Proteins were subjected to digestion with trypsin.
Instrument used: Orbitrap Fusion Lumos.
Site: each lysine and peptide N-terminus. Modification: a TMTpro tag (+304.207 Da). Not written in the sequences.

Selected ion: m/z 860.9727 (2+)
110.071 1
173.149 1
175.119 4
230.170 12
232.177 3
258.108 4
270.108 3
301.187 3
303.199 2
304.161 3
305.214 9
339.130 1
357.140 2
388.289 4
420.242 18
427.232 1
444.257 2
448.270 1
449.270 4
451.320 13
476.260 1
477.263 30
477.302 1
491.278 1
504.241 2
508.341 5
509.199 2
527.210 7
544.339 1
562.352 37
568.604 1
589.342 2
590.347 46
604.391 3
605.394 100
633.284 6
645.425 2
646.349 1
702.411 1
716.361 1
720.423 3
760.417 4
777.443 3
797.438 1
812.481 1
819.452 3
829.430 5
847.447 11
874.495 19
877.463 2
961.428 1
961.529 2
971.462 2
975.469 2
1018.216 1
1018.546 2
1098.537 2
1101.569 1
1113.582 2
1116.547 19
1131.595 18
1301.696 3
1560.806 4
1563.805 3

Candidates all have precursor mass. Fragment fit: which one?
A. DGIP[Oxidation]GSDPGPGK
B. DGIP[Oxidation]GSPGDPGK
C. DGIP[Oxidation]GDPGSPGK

Option B: DGIP[Oxidation]GSPGDPGK. How many b and y ions match? 14 for A, 16 for B and 12 for C.

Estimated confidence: 90%
What each peak is: 605.394 y3+, 590.347 b3+, 562.352 a3+, 477.263 b2+, 1116.547 b9+, 874.495 y6+, 1131.595 y9+, 420.242 b1+, 451.320 y1+, 847.447 b6+, 305.214 whole tag, 527.210 internal-P[Oxidation]GSPGD, 829.430 b6-H2O+, 508.341 y2+, 449.270 a2+, 258.108 internal-P[Oxidation]GS, 760.417 b5+, 720.423 y4+, 270.108 internal-PGD, 819.452 a6+, 777.443 y5+, 1301.696 y11+, 961.529 y7+, 1018.546 y8+, 357.140 internal-SPGD, 1098.537 b9-H2O+, 1113.582 y9-H2O+, 702.411 y4-H2O+